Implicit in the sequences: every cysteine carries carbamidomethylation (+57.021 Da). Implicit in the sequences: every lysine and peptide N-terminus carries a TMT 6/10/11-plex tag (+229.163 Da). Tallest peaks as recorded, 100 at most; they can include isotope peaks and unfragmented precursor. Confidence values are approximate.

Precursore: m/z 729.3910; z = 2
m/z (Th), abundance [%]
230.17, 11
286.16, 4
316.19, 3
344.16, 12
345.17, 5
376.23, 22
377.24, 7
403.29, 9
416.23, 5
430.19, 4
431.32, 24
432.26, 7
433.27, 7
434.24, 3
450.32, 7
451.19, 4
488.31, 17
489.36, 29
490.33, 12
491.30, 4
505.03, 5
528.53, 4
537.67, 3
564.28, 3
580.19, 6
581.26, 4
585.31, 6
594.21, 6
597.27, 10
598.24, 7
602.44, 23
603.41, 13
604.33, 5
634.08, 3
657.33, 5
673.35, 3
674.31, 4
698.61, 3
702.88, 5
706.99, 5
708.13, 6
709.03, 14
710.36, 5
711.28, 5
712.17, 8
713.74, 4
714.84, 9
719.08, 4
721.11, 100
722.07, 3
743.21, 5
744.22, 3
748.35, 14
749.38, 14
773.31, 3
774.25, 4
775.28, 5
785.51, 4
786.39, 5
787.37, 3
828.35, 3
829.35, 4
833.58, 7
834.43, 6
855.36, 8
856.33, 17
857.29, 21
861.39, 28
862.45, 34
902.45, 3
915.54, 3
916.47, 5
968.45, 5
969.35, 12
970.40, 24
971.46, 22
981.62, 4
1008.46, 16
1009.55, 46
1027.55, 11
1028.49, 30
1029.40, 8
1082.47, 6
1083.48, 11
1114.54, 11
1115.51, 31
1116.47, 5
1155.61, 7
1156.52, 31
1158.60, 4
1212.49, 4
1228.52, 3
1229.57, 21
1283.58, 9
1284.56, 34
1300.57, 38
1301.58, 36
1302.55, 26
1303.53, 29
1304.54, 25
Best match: NSGPYLFFQR
Reliability: 99%
Other contenders: n/a
Calculated mass: 1456.7666 Da
Mass error: +0.6 ppm
Bond coverage: 9 of 9
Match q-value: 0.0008
Source protein: PAX3- and PAX7-binding protein 1 (PAXBP1, Q9Y5B6)
Order not fixed by the main ion series: none
Peak annotations: b6 (861.39), y7 (970.40), b2 (431.32), y6-17 (856.33), b3 (488.31), b7 (1008.46), b5 (748.35), b1 (344.16), y9 (1114.54), y8 (1027.55), y4 (597.27), a2 (403.29), b9 (1283.58), y6-18 (855.36), y3 (450.32), b8 (1155.61), b4 (585.31), y5 (710.36), y2-17 (286.16), a1 (316.19)

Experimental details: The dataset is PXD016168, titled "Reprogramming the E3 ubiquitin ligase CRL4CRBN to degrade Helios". Species sampled: Homo sapiens. Recorded for this sample: run type: fraction series; strain: Jurkat; material: cells; health: T-cell acute lymphoblastic leukemia cell line; time: 4 hours; tmt channels: vehicle (DMSO) x3, ALV1 1 µM, ALV2 1 µM; fraction: 5. The digesting enzyme was trypsin. Peptides were fragmented with CID and the spectra were recorded on Orbitrap Fusion Lumos. MS2 resolution: low (0.5 m/z tolerance).